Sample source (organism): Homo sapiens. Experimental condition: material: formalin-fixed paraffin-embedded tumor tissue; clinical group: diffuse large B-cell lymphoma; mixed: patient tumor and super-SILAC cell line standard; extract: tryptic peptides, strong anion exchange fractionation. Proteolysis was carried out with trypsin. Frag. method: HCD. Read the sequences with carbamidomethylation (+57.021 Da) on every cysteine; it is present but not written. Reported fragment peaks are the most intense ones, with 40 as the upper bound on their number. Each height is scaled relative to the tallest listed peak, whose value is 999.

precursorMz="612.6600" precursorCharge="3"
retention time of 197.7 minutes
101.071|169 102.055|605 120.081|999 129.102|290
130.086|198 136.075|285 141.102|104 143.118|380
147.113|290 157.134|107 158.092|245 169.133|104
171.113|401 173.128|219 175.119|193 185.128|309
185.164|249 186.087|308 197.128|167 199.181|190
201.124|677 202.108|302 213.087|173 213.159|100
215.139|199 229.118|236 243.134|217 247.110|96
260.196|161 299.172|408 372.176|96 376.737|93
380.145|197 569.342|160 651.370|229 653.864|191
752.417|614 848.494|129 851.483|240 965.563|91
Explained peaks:
y1: 147.11
y2: 260.20
y5: 651.37
y6: 752.42
y7: 851.48
b2: 186.09
b3: 299.17
y1-H2O: 129.10
y1-NH3: 130.09
a2: 158.09
int. TYD: 380.15
Imm-E: 102.06
Imm-Y: 136.08
Possible sequences: {"NAIVNCAELVTYDLIK": "90%"}
PTMs: only the fixed ones | Molecular formula: C81H134N20O26S | Error: +4.5 ppm | Matched intensity: 39% | Backbone bonds with an ion: 7 of 15 | From protein: Dicarboxylate carrier SLC25A8 (UCP2, P55851) | Protein positions: 186-201 | Species: Homo sapiens | Residues the ladder does not order: N1-A2, V4-L9, Y12-L14